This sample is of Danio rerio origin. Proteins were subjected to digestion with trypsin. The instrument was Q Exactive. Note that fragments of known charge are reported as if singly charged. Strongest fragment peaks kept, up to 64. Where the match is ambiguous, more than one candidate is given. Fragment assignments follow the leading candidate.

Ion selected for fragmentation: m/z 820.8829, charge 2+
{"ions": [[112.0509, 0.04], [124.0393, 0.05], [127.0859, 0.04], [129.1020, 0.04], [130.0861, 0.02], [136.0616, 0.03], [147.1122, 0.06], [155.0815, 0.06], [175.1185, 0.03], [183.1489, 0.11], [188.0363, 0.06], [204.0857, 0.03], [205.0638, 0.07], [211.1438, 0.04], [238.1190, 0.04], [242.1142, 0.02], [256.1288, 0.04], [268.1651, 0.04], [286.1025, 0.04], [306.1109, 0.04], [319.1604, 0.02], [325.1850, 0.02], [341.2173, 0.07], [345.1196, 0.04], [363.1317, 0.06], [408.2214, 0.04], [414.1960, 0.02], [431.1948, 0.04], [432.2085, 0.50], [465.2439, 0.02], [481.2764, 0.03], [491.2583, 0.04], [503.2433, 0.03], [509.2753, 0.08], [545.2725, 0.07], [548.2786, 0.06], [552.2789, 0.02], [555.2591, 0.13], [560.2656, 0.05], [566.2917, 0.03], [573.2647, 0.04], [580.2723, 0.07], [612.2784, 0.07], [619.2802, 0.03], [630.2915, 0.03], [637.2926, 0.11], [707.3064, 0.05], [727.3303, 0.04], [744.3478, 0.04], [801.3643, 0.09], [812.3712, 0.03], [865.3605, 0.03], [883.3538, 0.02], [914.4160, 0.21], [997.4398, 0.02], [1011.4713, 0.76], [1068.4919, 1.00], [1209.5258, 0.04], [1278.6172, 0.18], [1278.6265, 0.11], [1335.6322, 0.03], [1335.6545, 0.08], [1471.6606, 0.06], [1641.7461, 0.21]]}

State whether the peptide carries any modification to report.
Yes, this peptide carries oxidation on M2, oxidation on P9 and oxidation on P15.

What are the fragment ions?
- 127.0859: internal GP-28
- 129.1020: y1-18
- 130.0861: y1-17
- 147.1122: y1
- 155.0815: internal GP
- 183.1489: internal PI-28
- 205.0638: b2
- 211.1438: internal PI
- 238.1190: internal TGP-18
- 242.1142: b3-64
- 256.1288: internal TGP
- 268.1651: internal GPI
- 286.1025: internal P(+15.99)GD
- 306.1109: b3
- 319.1604: y3
- 325.1850: internal GPIG
- 345.1196: b4-18
- 363.1317: b4
- 414.1960: y4-18
- 432.2085: y4
- 503.2433: y5
- 545.2725: a6
- 555.2591: b6-18
- 560.2656: y6
- 566.2917: b7-64
- 573.2647: b6
- 612.2784: b7-18
- 630.2915: b7
- 744.3478: y8
- 801.3643: y9
- 812.3712: parent-17^2+
- 914.4160: y10
- 1011.4713: y11
- 1068.4919: y12
- 1278.6265: y14
- 1335.6545: y15

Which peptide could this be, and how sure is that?
GM(+15.99)TGPIGPP(+15.99)GPSGAP(+15.99)GDK (confidence 90%)

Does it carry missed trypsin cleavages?
None.